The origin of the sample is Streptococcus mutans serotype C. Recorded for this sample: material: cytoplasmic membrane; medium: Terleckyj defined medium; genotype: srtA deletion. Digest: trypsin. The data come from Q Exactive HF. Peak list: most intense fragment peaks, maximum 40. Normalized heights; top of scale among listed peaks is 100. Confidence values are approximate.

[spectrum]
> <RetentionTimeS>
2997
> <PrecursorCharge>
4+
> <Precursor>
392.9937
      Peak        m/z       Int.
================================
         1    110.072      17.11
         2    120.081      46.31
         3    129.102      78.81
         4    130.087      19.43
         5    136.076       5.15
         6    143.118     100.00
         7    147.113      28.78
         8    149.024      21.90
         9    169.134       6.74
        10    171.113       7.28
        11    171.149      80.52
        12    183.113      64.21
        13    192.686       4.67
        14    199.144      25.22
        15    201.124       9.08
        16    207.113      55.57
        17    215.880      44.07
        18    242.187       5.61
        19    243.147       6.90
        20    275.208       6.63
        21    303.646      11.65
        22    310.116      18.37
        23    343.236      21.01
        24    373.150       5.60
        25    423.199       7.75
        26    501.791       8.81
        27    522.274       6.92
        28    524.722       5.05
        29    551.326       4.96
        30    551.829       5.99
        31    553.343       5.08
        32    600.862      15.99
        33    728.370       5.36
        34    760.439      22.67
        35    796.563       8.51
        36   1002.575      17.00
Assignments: 147.113 [y1] | 275.208 [y2] | 760.439 [y6] | 1002.575 [y8] | 501.791 [y8 2+] | 551.326 [y9 2+] | 600.862 [y10 2+] | 171.113 [b2] | 129.102 [y1-H2O] | 130.087 [y1-NH3] | 143.118 [a2] | 242.187 [a3] | 373.150 [internal WDA] | 551.829 [y9 2+ M+1]
First choice: GIVVVVNKWDAIKK
Estimated confidence: confident
Error: +0.4 ppm
Explained intensity: 41%
Bonds covered: 7 of 13
Protein match: GTPase Der (der, Q8DS90)
Taxon: Streptococcus mutans